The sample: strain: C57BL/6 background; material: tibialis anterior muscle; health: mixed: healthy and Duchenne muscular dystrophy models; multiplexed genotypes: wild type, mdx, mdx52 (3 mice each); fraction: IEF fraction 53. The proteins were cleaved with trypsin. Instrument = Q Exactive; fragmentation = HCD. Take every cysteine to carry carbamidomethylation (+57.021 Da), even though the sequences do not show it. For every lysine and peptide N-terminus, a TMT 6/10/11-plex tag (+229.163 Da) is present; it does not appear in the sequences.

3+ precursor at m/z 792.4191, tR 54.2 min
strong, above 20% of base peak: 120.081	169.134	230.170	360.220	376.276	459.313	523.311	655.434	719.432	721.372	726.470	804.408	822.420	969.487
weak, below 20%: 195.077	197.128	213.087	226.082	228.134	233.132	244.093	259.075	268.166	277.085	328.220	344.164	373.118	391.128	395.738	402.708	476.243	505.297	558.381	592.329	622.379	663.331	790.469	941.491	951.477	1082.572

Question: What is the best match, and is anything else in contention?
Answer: AGFSETFLNEM[Oxidation]IAPVM[Oxidation]K (0.99)

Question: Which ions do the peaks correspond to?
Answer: y4-CH4SO+ 655.434, F immonium 120.081, y2-CH4SO+ 459.313, y1+ 376.276, cleaved tag 230.170, y4+ 719.432, b7+ 969.487, internal PV-CO 169.134, b6+ 822.420, y4++ 360.220, b6-H2O+ 804.408, y2+ 523.311, y5-CH4SO+ 726.470, b5+ 721.372, internal NE-H2O 226.082, internal PV 197.128, b3+ 505.297, internal NE 244.093, internal NEM[Oxidation] 391.128, y3-CH4SO+ 558.381, b8+ 1082.572, internal NEM[Oxidation]-H2O 373.118, internal EM[Oxidation] 277.085, b4+ 592.329, b7-H2O+ 951.477, internal EM[Oxidation]-H2O 259.075, y5+ 790.469, internal LN 228.134, y5++ 395.738, y3+ 622.379, a7+ 941.491, internal PVM[Oxidation] 344.164, y4-CH4SO++ 328.220, internal APV 268.166

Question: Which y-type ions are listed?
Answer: y1, y2, y3, y4 and y5.

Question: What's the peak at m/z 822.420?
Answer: m/z 822.420 represents b6+, namely the first 6 residues (AGFSET), charge 1+.

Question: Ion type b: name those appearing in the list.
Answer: b3, b4, b5, b6, b7 and b8.

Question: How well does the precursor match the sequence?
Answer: The calculated m/z comes out at 792.4179, for an error of +1.5 ppm.